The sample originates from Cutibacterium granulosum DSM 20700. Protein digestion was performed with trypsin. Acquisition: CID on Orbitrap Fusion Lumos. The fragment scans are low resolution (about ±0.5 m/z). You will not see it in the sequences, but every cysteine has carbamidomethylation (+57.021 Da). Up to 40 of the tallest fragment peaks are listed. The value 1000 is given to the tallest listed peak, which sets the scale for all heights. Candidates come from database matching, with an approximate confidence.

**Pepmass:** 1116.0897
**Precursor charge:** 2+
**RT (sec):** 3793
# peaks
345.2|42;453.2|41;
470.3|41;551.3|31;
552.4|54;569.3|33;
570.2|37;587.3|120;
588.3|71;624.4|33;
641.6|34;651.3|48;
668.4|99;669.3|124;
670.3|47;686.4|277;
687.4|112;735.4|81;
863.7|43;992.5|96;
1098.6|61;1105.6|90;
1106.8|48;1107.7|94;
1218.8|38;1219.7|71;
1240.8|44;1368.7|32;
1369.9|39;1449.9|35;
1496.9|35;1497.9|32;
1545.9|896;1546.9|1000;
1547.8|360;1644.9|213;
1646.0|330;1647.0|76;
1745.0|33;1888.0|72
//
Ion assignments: 345.2: y3 | 470.3: b5-H2O | 569.3: b6-H2O | 587.3: b6 | 668.4: b7-H2O | 669.3: b7-NH3 | 670.3: b7-NH3 13C | 686.4: b7 | 687.4: b7 13C | 735.4: y7 | 992.5: y9 | 1098.6: a11 | 1105.6: y10 | 1218.8: y11 | 1368.7: b13 | 1496.9: b14 | 1497.9: b14 13C | 1545.9: y14 | 1546.9: y14 13C | 1644.9: y15
Interpretation: SKGNTVVPTEIIEQFGADAVR 90%
PTMs: none | Formula: C97H159N27O33 | Calculated monoisotopic mass: 2230.1594 Da | Intensity explained: 69% | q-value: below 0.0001 | Species: Cutibacterium granulosum | Order not fixed by the main ion series: S1-V6, P8-E10, F15-D18, A19-R21